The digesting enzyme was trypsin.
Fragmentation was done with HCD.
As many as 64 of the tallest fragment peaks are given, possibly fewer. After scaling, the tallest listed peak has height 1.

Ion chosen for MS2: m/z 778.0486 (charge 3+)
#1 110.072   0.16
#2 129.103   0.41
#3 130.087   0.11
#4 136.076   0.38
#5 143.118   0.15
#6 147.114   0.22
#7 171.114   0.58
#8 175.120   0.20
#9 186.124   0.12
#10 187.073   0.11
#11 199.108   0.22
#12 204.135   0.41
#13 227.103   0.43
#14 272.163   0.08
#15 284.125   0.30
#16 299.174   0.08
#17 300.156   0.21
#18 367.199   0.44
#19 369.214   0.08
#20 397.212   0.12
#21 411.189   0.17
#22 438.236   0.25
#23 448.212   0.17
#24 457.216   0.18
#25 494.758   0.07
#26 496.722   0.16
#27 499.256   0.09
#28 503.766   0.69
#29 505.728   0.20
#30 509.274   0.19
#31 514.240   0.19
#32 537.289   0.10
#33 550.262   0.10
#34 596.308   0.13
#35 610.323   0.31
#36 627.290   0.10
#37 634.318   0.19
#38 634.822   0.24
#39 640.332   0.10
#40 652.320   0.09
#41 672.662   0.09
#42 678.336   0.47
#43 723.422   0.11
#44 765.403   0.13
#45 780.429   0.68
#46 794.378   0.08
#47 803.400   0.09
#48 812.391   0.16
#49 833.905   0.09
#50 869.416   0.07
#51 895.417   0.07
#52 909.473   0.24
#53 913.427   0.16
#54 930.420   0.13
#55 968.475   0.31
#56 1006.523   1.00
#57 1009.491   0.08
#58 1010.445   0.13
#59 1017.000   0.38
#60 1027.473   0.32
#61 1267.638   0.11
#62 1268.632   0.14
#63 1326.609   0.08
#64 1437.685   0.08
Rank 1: LGEPPTDGKTDTNPEGLTAAYGK
Probability: 0.99
Competing matches: -
Modified residues: none
Calculated mass: 2331.1230 Da
Explained intensity: 70%
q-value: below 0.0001
Observed mass: 2331.124 Da
Stretches of unproven order: L1-G2, P5-T6, D7-K9, T10-N13, G16-L17
Fragment matches: 129.103 = y1-18 | 130.087 = y1-17 | 136.076 = Imm-Y | 143.118 = a2 | 147.114 = y1 | 171.114 = b2 | 186.124 = y2-18 | 187.073 = internal GE | 199.108 = internal PT | 204.135 = y2 | 227.103 = internal EP | 272.163 = a3 | 284.125 = internal GEP | 300.156 = b3 | 367.199 = y3 | 369.214 = a4 | 397.212 = b4 | 411.189 = internal PPTD | 438.236 = y4 | 494.758 = y10-18^2+ | 499.256 = internal PTDGK | 503.766 = y10^2+ | 509.274 = y5 | 596.308 = internal PPTDGK | 610.323 = y6 | 678.336 = y20^3+ | 780.429 = y8 | 803.400 = y16-17^2+ | 869.416 = y17^2+ | 909.473 = y9 | 968.475 = y19^2+ | 1006.523 = y10 | 1017.000 = y20^2+ | 1437.685 = y14